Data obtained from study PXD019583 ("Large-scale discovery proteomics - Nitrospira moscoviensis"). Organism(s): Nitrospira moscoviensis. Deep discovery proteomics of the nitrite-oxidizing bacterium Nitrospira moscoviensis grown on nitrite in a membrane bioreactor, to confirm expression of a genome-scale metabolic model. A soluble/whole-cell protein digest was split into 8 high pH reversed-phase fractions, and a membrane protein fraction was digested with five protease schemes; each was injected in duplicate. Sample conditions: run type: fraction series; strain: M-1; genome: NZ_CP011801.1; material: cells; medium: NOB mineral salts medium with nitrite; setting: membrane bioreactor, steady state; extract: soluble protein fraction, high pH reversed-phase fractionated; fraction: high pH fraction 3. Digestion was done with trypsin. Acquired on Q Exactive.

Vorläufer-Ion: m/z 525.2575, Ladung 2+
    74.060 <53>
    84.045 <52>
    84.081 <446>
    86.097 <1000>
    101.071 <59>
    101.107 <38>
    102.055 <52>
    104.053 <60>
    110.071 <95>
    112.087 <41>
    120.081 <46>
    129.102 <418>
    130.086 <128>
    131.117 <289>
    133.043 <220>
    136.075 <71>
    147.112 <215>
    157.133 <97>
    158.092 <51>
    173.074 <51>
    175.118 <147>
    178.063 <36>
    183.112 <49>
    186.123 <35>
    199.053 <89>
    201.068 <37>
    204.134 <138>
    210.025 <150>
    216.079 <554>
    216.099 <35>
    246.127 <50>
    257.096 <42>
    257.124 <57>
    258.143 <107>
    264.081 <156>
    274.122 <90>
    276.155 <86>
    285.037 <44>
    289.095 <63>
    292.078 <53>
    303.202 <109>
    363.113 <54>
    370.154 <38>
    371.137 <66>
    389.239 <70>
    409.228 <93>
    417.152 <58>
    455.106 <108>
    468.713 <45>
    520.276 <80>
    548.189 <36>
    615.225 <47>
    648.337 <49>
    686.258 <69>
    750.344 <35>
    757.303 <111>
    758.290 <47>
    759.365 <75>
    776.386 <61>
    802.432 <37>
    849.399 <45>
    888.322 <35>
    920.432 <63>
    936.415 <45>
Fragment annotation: 86.097 = Imm-L/I, 84.081 = Imm-K-NH3, 129.102 = y1-H2O, 133.043 = Imm-C(cam), 147.112 = y1, 130.086 = y1-NH3, 258.143 = y2-H2O, 274.122 = b2, 276.155 = y2, 520.276 = y4, 759.365 = y6-NH3, 389.239 = y3, 776.386 = y6, 104.053 = Imm-M, 101.071 = Imm-Q, 417.152 = int. C[Carbamidomethyl]QQ, 102.055 = Imm-E, 84.045 = Imm-E-H2O, 246.127 = a2, 648.337 = y5, 936.415 = y7, 468.713 = y7++, 101.107 = Imm-K
Shortlist:
1. LC[Carbamidomethyl]QQMIEK, 99%
Modified residues: carbamidomethylation on C2
Protein match: Uncharacterized protein (NITMOv2_3622, A0A0K2GGQ1)
Taxon: Nitrospira moscoviensis